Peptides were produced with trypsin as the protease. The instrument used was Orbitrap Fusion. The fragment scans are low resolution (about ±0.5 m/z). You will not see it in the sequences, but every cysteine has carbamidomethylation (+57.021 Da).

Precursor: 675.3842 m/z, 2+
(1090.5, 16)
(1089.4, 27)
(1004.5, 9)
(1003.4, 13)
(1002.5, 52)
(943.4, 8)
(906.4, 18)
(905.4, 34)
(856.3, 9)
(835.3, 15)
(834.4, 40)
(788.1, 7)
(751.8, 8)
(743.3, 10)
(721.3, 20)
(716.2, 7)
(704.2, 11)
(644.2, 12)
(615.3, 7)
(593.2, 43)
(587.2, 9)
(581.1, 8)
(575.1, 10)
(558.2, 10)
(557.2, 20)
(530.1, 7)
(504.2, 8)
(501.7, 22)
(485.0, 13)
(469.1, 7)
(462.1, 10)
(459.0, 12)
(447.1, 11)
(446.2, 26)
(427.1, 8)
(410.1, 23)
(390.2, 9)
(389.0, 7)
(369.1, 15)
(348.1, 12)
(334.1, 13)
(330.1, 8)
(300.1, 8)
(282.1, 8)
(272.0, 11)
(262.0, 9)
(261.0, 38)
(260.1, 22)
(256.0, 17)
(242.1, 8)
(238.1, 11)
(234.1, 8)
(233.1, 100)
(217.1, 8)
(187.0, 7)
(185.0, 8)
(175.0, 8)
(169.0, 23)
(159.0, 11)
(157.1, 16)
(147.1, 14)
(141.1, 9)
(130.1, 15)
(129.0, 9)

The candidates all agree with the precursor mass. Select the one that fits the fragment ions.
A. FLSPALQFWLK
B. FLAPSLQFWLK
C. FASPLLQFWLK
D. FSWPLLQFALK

Answer: A, FLSPALQFWLK. For the b and y ions, the match counts are 12 for A, 9 for B, 7 for C and 4 for D.

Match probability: 99%
What each peak is: y1-H2O 129.0, y1 147.1, imm W 159.0, a2 233.1, y2-H2O 242.1, y2 260.1, b2 261.0, b3-H2O 330.1, b3 348.1, b4-H2O 427.1, y3 446.2, y3 isotope 447.1, y8²⁺ 501.7, y4-H2O 575.1, y4 593.2, y5-NH3 704.2, y5 721.3, y6 834.4, y6 isotope 835.3, y7 905.4, y7 isotope 906.4, y8 1002.5, y8 isotope 1003.4, y9 1089.4